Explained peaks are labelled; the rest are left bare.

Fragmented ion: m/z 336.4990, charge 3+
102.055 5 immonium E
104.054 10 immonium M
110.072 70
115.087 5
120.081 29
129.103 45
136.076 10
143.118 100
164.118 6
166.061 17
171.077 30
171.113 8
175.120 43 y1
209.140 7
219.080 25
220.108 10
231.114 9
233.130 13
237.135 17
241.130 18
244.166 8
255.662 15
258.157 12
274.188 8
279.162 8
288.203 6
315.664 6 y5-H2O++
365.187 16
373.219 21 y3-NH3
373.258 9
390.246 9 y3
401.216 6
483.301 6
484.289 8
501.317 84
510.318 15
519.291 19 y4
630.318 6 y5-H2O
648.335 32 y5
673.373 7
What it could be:
1) IDMEESKR	0.99
Modifications: none | Calculated monoisotopic mass: 1006.4753 Da | Backbone bonds with an ion: 4 of 7 | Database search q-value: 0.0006

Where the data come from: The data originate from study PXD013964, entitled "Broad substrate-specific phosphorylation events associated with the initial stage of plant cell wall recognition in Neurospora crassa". Organism of origin: Neurospora crassa. Conditions of this sample: strain: FGSC 2489; genotype: wild type; medium: Vogel's salts, pre-grown on 2% sucrose; treatment: cellobiose; dose: 0.5%; time: 2 minute. Cleaved with trypsin. Instrument for these spectra: Q Exactive.